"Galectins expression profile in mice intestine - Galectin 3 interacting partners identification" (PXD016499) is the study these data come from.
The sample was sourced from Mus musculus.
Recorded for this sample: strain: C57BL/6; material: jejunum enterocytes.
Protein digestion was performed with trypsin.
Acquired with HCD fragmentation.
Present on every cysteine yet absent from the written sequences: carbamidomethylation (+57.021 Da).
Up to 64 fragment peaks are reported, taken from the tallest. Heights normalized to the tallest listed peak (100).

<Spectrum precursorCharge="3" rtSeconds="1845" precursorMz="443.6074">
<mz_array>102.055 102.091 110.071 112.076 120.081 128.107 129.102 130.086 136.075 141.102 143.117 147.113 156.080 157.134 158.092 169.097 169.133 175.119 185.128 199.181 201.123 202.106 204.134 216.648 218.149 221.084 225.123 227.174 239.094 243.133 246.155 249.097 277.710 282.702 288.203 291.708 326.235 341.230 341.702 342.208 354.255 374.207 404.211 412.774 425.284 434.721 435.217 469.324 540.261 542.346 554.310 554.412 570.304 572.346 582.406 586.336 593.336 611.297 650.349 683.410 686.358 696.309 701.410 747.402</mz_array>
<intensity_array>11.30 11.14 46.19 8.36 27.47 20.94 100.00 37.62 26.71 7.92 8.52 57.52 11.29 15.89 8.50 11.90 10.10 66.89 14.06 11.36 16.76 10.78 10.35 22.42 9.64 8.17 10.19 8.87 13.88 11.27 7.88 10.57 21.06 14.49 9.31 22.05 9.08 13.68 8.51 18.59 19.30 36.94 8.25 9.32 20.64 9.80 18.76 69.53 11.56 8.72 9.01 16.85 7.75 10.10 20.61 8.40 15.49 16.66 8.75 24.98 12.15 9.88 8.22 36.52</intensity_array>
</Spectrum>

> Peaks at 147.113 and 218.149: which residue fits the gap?
Observed difference: 71.036. Matching residue: alanine (A). Residue mass: 71.037.

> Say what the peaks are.
129.10 is y(1)-H2O, 130.09 is y(1)-NH3, 147.11 is y(1), 201.12 is y(2)-NH3, 216.65 is y(4)++, 218.15 is y(2), 282.70 is b(5)-H2O++, 291.71 is b(5)++, 341.23 is b(3), 342.21 is y(7)-CH4SO++, 374.21 is y(7)++, 469.32 is b(4), 554.41 is a(5), 582.41 is b(5), 650.35 is y(6), 683.41 is y(7)-CH4SO, 747.40 is y(7)

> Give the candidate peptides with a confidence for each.
RALKIPAM(+15.99)TIAK (99%)

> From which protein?
60 kDa heat shock protein, mitochondrial (Hspd1, P63038), residues 470 to 481.